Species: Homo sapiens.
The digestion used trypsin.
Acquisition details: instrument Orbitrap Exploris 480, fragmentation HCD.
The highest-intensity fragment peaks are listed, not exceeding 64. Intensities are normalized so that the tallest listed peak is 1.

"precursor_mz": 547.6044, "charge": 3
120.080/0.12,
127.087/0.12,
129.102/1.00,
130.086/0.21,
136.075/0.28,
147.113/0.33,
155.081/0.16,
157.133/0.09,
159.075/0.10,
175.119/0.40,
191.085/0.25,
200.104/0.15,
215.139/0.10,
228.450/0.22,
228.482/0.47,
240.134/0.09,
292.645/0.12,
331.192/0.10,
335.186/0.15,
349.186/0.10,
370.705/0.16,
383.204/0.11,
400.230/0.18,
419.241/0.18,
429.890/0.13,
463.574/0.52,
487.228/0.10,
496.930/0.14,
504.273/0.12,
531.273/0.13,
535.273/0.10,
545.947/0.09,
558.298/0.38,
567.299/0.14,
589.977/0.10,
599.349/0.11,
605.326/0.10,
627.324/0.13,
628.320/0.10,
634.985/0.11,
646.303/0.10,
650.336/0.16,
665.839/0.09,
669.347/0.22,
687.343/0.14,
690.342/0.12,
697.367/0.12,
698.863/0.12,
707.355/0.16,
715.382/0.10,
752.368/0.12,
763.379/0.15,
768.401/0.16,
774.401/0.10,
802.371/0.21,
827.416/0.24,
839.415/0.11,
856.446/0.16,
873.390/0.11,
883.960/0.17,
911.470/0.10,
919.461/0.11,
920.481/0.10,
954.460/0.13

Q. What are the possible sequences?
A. {"SQRDPLAADESAPQR": "99%"}

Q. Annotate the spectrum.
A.
y1: 175.119
b5²⁺: 292.645
b6²⁺: 349.186
y3-NH3: 383.204
y3: 400.230
b4: 487.228
y5: 558.298
y6: 687.343
b6: 697.367
b7: 768.401
y7: 802.371
b9: 954.460

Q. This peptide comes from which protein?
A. Protein LTV1 homolog (LTV1, Q96GA3), residues 24 to 38.

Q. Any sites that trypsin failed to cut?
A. Number missed: 1, directly after R3.